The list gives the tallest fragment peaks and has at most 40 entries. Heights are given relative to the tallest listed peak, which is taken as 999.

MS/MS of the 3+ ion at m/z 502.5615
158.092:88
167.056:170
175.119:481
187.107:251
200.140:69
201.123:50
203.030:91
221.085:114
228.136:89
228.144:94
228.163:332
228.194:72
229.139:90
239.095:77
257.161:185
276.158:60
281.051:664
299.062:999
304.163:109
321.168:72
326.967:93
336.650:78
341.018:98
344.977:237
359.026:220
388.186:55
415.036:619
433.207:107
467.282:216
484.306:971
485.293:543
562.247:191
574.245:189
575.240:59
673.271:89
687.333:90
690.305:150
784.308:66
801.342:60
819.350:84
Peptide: GGK(cm)SGELEQEEER, 0.70; alternatively another sequence or form, 0.30
Measured neutral mass: 1504.663 Da
Fragment assignments:
y1 175.119
y4 562.247
b6 574.245
y5 690.305
y2 304.163
y3 433.207
b7 687.333
y5-NH3 673.271
y1-NH3 158.092
y6 819.350
y5-H2O^2+ 336.650
y6-H2O 801.342
b4 388.186

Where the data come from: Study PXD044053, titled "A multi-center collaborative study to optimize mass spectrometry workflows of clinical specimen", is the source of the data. Derived from Homo sapiens. For digestion, trypsin was used. Tandem mass spectra were obtained by HCD.